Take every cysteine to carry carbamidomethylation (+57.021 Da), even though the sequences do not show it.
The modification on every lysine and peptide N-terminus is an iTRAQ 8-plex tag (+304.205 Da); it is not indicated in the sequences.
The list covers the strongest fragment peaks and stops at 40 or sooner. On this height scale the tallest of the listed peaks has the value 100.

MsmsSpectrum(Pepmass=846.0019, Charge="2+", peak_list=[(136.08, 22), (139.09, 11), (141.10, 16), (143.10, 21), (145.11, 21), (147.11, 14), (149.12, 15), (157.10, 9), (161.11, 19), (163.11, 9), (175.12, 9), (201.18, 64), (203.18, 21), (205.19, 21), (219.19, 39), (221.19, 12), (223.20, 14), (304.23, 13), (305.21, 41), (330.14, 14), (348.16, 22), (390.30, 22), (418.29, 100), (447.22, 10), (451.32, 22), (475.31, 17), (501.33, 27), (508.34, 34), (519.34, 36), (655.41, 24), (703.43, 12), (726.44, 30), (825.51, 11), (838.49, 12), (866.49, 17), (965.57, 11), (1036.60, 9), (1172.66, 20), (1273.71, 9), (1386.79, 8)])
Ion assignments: 136.08 = Imm-Y, 305.21 = whole tag, 330.14 = int PSY-H2O, 348.16 = int PSY, 390.30 = a1, 418.29 = b1, 447.22 = int PSYV, 451.32 = y1, 501.33 = b2-H2O, 508.34 = y2, 519.34 = b2, 655.41 = y3, 703.43 = b4, 726.44 = y4, 825.51 = y5, 838.49 = a5, 866.49 = b5, 965.57 = b6, 1036.60 = b7, 1172.66 = y8, 1273.71 = y9
Leading candidate: ITPSYVAFGK (99%)
Mods: only the fixed ones
Elemental formula: C66[13C]14H127N17[15N]2O20
Theoretical neutral mass: 1689.9915 Da
Error: -1.3 ppm
Matched intensity: 59%
Backbone bonds with an ion: 8 of 9
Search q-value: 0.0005
Residues the ladder does not order: P3-S4

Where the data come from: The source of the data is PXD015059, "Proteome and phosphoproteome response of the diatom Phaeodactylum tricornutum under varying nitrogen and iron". Species: Phaeodactylum tricornutum. Sample details: material: cells. Proteolysis was carried out with trypsin. Instrument of acquisition: LTQ Orbitrap Velos.